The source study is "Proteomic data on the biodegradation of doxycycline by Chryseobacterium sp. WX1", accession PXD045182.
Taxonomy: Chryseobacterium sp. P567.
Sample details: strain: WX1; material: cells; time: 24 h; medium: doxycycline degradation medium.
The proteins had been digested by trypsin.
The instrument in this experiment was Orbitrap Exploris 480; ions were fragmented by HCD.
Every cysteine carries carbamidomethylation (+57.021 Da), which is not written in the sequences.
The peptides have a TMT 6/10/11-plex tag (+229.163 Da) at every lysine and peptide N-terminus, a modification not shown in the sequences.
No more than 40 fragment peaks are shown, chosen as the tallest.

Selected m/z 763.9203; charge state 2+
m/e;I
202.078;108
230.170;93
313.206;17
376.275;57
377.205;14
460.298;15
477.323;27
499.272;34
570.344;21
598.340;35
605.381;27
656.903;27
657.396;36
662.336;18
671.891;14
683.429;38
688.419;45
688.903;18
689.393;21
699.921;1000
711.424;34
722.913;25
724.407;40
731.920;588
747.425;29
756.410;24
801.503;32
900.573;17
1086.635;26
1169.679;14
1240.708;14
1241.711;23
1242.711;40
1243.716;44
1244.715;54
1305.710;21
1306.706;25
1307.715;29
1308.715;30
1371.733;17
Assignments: y1 +K at 376.275, y2 +T at 477.323, y3 +Q at 605.381, b1 +M[+15.9949] at 377.205, b4 +GEV at 662.336, y2-17 at 460.298, y4-64 at 688.419, y5-64 at 801.503, y6-64 at 900.573, y8-64 at 1086.635, b3-64 at 499.272, b4-64 at 598.340, b5-64 at 711.424, precursor-64(2+) at 731.920, whole tag at 230.170
Best candidate: M[+15.9949]GEVIM[+15.9949]QTK, 90%
Mods: oxidation on M1 and oxidation on M6; Chemical formula: C59[13C]8H117N13[15N]2O20S2; Bond coverage: 5 of 8; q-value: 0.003; Precursor neutral mass: 1525.826 Da